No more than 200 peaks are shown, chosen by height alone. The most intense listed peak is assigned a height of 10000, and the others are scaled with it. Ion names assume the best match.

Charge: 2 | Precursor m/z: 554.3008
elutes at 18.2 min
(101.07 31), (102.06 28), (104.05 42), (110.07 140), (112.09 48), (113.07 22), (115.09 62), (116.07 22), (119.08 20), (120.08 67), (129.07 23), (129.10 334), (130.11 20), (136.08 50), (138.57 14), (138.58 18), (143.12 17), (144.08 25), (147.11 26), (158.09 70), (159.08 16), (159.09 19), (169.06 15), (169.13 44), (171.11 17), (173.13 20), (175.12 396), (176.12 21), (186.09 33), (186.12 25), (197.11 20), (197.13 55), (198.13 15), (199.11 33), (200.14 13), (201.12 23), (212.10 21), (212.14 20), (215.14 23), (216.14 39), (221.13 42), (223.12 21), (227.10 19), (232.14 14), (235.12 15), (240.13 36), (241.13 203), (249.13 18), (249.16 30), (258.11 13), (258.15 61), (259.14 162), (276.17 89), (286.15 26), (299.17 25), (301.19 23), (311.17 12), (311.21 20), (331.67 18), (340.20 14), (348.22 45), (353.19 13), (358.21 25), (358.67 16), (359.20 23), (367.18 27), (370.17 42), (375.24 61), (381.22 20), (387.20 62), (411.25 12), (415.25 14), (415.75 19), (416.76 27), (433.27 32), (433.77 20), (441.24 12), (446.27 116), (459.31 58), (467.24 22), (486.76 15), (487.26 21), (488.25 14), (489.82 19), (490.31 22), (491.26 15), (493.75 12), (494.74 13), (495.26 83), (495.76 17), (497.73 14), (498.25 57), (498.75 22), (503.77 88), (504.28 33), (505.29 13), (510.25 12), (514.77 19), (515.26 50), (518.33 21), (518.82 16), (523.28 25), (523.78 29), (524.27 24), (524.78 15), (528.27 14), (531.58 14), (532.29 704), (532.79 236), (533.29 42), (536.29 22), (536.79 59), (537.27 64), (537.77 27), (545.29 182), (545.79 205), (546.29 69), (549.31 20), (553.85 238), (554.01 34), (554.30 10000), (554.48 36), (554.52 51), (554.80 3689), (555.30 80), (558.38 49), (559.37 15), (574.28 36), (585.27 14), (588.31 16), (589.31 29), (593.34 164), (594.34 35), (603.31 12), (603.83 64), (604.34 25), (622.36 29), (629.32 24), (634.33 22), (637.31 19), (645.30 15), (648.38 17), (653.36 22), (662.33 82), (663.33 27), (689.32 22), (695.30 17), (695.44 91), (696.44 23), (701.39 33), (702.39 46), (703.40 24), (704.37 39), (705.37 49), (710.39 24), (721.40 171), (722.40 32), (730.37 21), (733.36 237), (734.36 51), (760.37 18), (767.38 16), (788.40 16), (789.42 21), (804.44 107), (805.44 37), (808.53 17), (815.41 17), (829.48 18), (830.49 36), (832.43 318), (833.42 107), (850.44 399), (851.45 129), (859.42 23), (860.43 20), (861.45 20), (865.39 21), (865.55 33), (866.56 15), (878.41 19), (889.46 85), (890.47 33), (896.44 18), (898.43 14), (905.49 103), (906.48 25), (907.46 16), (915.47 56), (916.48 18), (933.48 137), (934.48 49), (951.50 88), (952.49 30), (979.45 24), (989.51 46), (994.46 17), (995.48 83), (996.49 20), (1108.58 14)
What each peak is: 175.12 [y1], 276.17 [y2], 375.24 [y3], 446.27 [y4], 593.34 [y5], 721.40 [y6], 850.44 [y7], 503.77 [y8^2], 258.15 [b2], 387.20 [b3], 515.26 [b4], 662.33 [b5], 331.67 [b5^2], 733.36 [b6], 367.18 [b6^2], 832.43 [b7], 933.48 [b8], 467.24 [b8^2], 158.09 [y1-NH3], 259.14 [y2-NH3], 358.21 [y3-NH3], 704.37 [y6-NH3], 989.51 [y8-NH3], 495.26 [y8-NH3^2], 241.13 [b2-NH3], 370.17 [b3-NH3], 249.13 [b4-H2O^2], 645.30 [b5-NH3], 358.67 [b6-NH3^2], 815.41 [b7-NH3], 915.47 [b8-H2O], 359.20 [a3], 705.37 [a6], 804.44 [a7], 905.49 [a8], 545.29 [parent-H2O^2], 545.79 [parent-NH3^2], 554.30 [parent^2], 143.12 [int. AV-CO], 171.11 [int. AV], 173.13 [int. VT-CO], 201.12 [int. VT], 258.11 [int. EQ], 101.07 [immonium Q], 102.06 [immonium E], 112.09 [immonium R-NH3], 120.08 [immonium F], 176.12 [y1 isotope], 495.76 [y8-NH3^2 isotope], 504.28 [y8^2 isotope], 546.29 [parent-NH3^2 isotope], 554.80 [parent^2 isotope], 555.30 [parent^2 2nd isotope], 594.34 [y5 isotope], 663.33 [b5 isotope], 722.40 [y6 isotope], 734.36 [b6 isotope], 805.44 [a7 isotope], 851.45 [y7 isotope], 906.48 [a8 isotope], 934.48 [b8 isotope]
Candidate: TREQFAVTR (firm, 99%)
PTMs: none | Molecular formula: C47H78N16O15 | Calculated monoisotopic mass: 1106.5833 Da | Explained intensity: 78% | Bond coverage: 8 of 8 | Protein: Multifunctional fusion protein (msrB, B2UQK3) | Species: Akkermansia muciniphila | Order not fixed by the main ion series: none

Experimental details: The biological material was derived from Akkermansia muciniphila ATCC BAA-835. Peptides were produced with trypsin as the protease. Acquired on Orbitrap Exploris 480 with HCD.